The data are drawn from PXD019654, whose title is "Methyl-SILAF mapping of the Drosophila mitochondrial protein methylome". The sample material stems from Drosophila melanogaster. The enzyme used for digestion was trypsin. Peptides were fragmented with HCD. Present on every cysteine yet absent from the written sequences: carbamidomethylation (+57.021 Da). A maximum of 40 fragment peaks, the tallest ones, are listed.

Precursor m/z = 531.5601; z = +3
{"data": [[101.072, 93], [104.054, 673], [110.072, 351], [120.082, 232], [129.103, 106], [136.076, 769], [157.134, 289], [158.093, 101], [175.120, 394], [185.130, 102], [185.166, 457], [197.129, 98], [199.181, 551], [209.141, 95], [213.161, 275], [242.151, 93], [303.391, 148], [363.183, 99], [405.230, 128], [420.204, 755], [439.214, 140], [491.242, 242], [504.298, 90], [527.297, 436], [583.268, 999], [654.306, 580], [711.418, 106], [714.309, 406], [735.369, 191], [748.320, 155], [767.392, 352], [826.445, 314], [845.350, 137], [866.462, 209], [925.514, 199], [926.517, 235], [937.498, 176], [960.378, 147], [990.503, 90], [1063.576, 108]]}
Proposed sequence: MGETTIDMMYGGMR
Chance of being right: 0.99
Next best: n/a
Formula: C64H105N17O22S4; Calculated mass: 1591.6503 Da; Mass error: +5.1 ppm; Matched intensity: 42%; Backbone bonds with an ion: 7 of 13; Observed mass: 1591.658 Da; Residues the ladder does not order: M1-I6, G12-M13
Fragment matches:
- y1, 175.120
- y3, 363.183
- y4, 420.204
- y5, 583.268
- y6, 714.309
- y7, 845.350
- y8, 960.378
- b7, 748.320
- y1-NH3, 158.093
- imm. M, 104.054
- imm. Y, 136.076
Likely also present: IIGMIHVDALPGTPR, charge 3, m/z 530.64; its peaks: y5 527.297, y7 711.418, y8 826.445, y9 925.514